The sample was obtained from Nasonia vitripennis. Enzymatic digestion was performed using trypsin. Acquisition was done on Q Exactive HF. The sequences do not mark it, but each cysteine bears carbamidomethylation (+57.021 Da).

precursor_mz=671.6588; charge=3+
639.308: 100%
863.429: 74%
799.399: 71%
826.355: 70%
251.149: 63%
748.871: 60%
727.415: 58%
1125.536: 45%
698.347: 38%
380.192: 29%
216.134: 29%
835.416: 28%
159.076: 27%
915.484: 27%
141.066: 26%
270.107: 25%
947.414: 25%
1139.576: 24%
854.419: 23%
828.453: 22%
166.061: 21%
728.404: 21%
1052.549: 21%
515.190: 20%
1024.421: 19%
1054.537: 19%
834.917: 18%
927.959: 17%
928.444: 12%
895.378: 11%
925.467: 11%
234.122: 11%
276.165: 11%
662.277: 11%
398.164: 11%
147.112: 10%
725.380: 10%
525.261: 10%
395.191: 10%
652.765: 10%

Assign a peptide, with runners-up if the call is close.
GTEGATTGAQSHSTPVTSAPR
Posterior probability: 0.99
Also possible: nothing close

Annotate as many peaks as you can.
m/z 727.415: y7
m/z 828.453: y8
m/z 915.484: y9
m/z 1052.549: y10
m/z 1139.576: y11
m/z 698.347: y14(2+)
m/z 748.871: y15(2+)
m/z 799.399: y16(2+)
m/z 834.917: y17(2+)
m/z 863.429: y18(2+)
m/z 927.959: y19(2+)
m/z 159.076: b2
m/z 854.419: y18-H2O(2+)
m/z 141.066: b2-H2O
m/z 270.107: b3-H2O
m/z 398.164: b5-H2O
m/z 835.416: y17(2+) iso1

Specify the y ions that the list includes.
y7, y8, y9, y10, y11, y14, y15, y16, y17, y18 and y19.

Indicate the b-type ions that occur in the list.
b2.